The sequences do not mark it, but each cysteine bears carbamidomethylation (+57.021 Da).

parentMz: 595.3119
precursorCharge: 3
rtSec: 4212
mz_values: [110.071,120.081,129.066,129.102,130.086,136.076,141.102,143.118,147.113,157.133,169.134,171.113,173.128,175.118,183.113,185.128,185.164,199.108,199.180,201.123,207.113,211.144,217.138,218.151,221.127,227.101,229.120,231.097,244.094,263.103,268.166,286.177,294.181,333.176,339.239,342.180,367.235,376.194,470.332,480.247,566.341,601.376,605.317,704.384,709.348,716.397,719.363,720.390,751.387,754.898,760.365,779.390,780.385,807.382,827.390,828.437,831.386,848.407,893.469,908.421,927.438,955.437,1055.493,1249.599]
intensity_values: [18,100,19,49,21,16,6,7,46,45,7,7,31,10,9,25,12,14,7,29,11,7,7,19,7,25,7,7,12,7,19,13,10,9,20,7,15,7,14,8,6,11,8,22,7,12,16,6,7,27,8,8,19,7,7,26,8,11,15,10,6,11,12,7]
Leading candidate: GAFTFRGSMIDMPLLK, 99%
Monoisotopic mass: 1782.9161 Da
Mass error: -1.2 ppm
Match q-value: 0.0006
Precursor neutral mass: 1782.914 Da
Assigned peaks:
  147.113 y1+
  470.332 y4+
  601.376 y5+
  716.397 y6+
  704.384 y12++
  754.898 y13++
  828.437 y14++
  129.066 b2+
  955.437 b9+
  129.102 y1-H2O+
  130.086 y1-NH3+
  719.363 b7-H2O+
  807.382 b8-NH3+
  120.081 Imm-F

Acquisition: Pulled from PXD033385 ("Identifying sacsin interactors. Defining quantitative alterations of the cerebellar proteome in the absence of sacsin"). Species in the dataset: Homo sapiens and Mus musculus. The sample: strain: C57BL/6; material: cerebellum; genotype: wild type; extract: whole tissue lysate (8 M urea); method: Orbitrap Exploris 480. The proteins underwent trypsin digestion. The fragmentation method was HCD.